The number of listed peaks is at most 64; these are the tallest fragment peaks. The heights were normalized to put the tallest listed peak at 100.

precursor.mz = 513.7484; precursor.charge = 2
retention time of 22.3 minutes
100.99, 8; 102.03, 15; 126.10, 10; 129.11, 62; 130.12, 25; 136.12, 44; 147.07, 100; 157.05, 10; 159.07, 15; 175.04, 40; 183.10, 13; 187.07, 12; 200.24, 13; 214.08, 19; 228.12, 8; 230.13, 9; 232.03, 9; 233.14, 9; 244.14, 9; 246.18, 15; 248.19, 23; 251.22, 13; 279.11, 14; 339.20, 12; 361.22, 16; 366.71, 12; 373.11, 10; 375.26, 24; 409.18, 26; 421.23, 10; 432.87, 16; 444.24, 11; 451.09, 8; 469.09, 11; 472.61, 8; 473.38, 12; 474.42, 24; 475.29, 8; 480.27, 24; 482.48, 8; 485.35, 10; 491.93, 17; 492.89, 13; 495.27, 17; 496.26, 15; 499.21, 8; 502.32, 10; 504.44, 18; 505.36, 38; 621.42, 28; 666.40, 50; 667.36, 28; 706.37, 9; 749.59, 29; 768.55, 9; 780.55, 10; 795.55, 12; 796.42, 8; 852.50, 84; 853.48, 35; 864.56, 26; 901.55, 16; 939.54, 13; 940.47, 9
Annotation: 129.11 = y1-H2O; 136.12 = Imm-Y; 147.07 = y1 or a2; 157.05 = b2-H2O; 159.07 = Imm-W; 175.04 = b2; 214.08 = b3-H2O; 228.12 = y2-H2O; 232.03 = b3; 246.18 = y2; 361.22 = b4; 409.18 = y3; 480.27 = y4; 666.40 = y5; 667.36 = y5 M+1; 852.50 = y7; 853.48 = y7 M+1; 939.54 = y8; 940.47 = y8 M+1
Rank 1: SSGEWAYVK - confident
Molecular formula: C47H67N11O15; Calculated mass: 1025.4818 Da; Matched intensity: 49%; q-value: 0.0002; Neutral mass: 1025.482 Da

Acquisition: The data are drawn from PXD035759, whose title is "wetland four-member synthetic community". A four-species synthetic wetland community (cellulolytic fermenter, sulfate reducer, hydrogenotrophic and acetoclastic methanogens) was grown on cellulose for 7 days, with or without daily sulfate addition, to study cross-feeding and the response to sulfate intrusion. Digest: trypsin. MS/MS on LTQ Orbitrap Elite, fragmentation by HCD. Fragment masses are of low resolution, good to about 0.5 m/z.